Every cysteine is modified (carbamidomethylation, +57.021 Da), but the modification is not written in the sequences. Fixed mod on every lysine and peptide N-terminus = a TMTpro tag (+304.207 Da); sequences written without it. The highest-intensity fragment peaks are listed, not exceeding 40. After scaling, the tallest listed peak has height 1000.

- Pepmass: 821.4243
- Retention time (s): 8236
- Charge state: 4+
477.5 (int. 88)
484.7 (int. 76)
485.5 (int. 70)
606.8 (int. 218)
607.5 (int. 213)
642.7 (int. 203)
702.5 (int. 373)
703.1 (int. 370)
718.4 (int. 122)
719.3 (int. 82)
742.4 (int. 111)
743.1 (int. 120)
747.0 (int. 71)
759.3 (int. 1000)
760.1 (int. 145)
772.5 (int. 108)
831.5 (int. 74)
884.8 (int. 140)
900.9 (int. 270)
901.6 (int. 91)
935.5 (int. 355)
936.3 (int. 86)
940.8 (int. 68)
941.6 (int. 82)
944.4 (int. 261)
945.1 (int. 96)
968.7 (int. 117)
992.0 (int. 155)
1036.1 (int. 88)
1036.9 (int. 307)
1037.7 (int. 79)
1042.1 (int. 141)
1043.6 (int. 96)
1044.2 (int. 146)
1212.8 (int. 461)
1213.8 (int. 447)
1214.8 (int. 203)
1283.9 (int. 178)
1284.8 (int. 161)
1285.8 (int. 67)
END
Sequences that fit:
1. TKDSTFDLPADSIAPFHICYYGR	99%
Mods: only the fixed ones | Theoretical neutral mass: 3281.6676 Da | Mass error: +0.1 ppm | Share of listed intensity explained: 49% | Cleavages seen: 10 of 22 | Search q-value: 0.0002 | Protein: Cap-specific mRNA (nucleoside-2'-O-)-methyltransferase 1 (CMTR1, Q8N1G2) | Taxon: Homo sapiens | Order not fixed by the main ion series: T1-D3, S4-D7, P9-D11, P15-F16, C19-R23
Interpreted peaks: 477.5 (b3++) | 642.7 (y10++) | 702.5 (b7++) | 718.4 (y5) | 742.4 (y12++) | 759.3 (b8++) | 831.5 (y6) | 900.9 (b11++) | 940.8 (y16++) | 944.4 (b12++) | 968.7 (y7) | 992.0 (b13-H2O++) | 1036.1 (b14++) | 1212.8 (y9) | 1283.9 (y10) | 1284.8 (y10 iso1)

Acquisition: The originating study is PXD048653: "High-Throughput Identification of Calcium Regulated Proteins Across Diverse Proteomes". Organism(s): Homo sapiens. The sample: strain: HEK293T; material: cell lysate, soluble fraction after heating; treatment: thermal gradient 42-62 °C (PISA). For digestion, trypsin was used. Fragment spectra were generated by CID and measured on Orbitrap Eclipse. Fragment tolerance: 0.5 m/z.